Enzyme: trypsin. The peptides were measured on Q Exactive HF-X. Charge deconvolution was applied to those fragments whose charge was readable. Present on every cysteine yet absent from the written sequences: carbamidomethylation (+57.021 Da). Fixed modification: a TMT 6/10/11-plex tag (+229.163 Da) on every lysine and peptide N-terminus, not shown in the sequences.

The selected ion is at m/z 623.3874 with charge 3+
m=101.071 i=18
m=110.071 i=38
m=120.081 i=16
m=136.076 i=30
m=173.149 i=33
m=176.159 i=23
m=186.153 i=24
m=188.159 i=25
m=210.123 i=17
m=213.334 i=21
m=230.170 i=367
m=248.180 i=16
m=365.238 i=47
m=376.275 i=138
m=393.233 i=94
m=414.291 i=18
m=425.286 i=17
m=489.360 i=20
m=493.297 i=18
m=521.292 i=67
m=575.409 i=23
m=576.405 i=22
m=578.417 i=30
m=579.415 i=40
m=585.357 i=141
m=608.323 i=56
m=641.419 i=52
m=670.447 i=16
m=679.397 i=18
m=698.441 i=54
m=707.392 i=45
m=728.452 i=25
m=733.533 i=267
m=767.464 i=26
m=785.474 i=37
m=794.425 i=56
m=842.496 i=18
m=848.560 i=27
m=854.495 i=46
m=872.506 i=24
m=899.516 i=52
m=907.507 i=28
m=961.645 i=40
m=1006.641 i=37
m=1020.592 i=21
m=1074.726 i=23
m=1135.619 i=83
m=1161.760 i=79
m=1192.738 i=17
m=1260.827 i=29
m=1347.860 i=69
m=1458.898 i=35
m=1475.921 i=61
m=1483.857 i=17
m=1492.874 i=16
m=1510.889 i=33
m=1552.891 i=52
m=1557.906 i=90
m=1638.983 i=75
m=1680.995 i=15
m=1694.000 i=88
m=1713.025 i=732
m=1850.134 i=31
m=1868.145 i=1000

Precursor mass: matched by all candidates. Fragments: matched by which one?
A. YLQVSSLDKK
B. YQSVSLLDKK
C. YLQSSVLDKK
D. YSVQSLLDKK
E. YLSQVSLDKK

B
Matched fragment ions of the b and y series: 10 for A, 18 for B, 10 for C, 14 for D and 10 for E.

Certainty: near certain
Annotation:
101.071,immonium Q
136.076,immonium Y
230.170,intact tag
365.238,a1
376.275,y1
393.233,b1
493.297,a2
521.292,b2
608.323,b3
679.397,a4
707.392,b4
733.533,y2
794.425,b5
848.560,y3
907.507,b6
961.645,y4
1020.592,b7
1074.726,y5
1135.619,b8
1161.760,y6
1260.827,y7
1347.860,y8
1458.898,y9-NH3
1475.921,y9
1492.874,b9
1868.145,precursor